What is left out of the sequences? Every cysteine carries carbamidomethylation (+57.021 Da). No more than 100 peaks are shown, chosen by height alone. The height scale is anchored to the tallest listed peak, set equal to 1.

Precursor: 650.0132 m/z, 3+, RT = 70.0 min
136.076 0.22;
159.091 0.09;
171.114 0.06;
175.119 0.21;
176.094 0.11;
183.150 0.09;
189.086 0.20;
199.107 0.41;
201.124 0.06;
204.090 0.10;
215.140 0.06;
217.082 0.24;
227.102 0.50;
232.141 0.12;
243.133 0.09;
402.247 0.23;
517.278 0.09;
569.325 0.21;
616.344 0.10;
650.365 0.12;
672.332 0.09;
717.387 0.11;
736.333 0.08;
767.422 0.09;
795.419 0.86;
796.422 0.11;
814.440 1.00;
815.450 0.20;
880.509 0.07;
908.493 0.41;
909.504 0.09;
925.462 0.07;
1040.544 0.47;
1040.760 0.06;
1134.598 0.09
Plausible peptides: {"ARIPMPELPEPTVDAVGR": 0.99}
Mods: none
Calculated monoisotopic mass: 1947.0248 Da
Explained intensity: 80%
Order taken from the database: A1-M5, P6-E7, P9-E10, A15-V16
Peak labels: 171.114: AV internal, 175.119: y1, 199.107: PT internal, 201.124: TV internal, 215.140: EL-CO internal, 227.102: PE internal, 232.141: y2, 243.133: EL internal, 402.247: y4, 517.278: y5, 569.325: b5, 616.344: y6, 717.387: y7, 767.422: a7, 795.419: b7, 796.422: b7+i, 814.440: y8, 815.450: y8+i, 880.509: a8, 908.493: b8, 909.504: b8+i, 925.462: y9-H2O, 1040.544: y10, 1134.598: b10

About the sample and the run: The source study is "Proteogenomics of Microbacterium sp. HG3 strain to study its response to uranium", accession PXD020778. The sample analysed here came from Microbacterium sp. The sample: strain: HG3. Digestion protease: trypsin. Instrument used: Q Exactive HF.